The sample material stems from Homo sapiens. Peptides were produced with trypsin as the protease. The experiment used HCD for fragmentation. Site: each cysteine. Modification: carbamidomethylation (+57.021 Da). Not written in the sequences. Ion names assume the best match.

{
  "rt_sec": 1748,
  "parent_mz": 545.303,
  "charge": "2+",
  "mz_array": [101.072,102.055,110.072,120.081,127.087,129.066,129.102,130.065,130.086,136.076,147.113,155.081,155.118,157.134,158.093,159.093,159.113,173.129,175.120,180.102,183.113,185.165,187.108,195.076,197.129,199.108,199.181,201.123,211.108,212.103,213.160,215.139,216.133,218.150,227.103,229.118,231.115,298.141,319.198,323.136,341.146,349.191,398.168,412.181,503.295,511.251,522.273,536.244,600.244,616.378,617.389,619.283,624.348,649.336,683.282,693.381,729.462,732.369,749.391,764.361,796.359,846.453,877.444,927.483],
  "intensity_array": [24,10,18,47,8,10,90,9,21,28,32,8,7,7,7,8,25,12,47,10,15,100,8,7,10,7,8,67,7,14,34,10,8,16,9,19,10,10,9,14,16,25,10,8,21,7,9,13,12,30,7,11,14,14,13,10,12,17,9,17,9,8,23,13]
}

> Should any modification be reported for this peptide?
No reportable modification.

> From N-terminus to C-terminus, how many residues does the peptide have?
A total of 10 residues.

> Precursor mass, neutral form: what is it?
Neutral mass: 1088.591 Da; formula: (m/z − 1.00728) × 2.

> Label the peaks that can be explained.
y_1 at 147.113; y_2 at 218.150; y_3 at 349.191; y_6 at 649.336; y_7 at 764.361; y_8 at 877.444; b_2 at 213.160; y_1-18 at 129.102; y_1-17 at 130.086; y_2-17 at 201.123; a_2 at 185.165

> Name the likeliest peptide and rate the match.
* IVLDNSVMAK	confident

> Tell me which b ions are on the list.
b2.

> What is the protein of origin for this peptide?
Dynein axonemal heavy chain 8 (DNAH8, Q96JB1), residues 1639 to 1648.

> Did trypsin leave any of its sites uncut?
Missed cleavages: none.